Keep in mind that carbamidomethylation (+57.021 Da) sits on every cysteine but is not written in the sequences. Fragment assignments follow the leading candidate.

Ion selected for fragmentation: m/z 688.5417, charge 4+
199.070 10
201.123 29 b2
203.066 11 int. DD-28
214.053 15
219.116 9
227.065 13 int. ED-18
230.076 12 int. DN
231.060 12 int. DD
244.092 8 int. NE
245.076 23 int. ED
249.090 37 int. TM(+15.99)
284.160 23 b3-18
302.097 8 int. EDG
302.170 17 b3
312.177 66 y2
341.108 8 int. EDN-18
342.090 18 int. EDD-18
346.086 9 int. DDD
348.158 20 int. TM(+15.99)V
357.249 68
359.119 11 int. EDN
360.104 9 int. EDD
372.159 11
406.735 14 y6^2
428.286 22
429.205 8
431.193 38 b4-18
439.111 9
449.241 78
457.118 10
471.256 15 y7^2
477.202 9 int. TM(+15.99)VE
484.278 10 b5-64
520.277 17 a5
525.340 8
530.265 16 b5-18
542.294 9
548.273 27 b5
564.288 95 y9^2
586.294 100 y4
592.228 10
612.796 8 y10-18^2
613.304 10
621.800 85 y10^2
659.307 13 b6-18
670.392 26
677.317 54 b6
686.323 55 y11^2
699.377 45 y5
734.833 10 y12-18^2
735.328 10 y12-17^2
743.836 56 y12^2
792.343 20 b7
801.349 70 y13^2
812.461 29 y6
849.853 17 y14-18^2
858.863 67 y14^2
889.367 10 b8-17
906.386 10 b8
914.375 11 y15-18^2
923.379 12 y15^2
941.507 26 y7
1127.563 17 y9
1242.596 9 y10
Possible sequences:
1. SLTM(+15.99)VEDNEDDDEDGEELLHHHR 0.99
Formula: C110H167N33O48S
Precursor error: +0.5 ppm
Bond coverage: 17 of 22
Measured neutral mass: 2750.138 Da
Order not fixed by the main ion series: S1-L2, M4-V5, G15-E16, H22-R23

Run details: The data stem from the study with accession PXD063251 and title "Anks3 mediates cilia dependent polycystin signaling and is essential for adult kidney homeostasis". This sample is of Mus musculus origin. Anti-Anks3 immunoprecipitation with Protein G magnetic beads; SDS-PAGE, 75 kDa band excised, in-gel reduction, alkylation and trypsin digestion; nanoACQUITY C18 nanoLC, Orbitrap HCD MS/MS, label-free quantitation, triplicate injections. The sample: strain: Pkd1 flox/flox; Pax8rtTA; TetOCre; material: primary kidney cell culture; extract: anti-Anks3 immunoprecipitate, 75 kDa gel band. The digesting enzyme was trypsin. The instrument was Q Exactive Plus.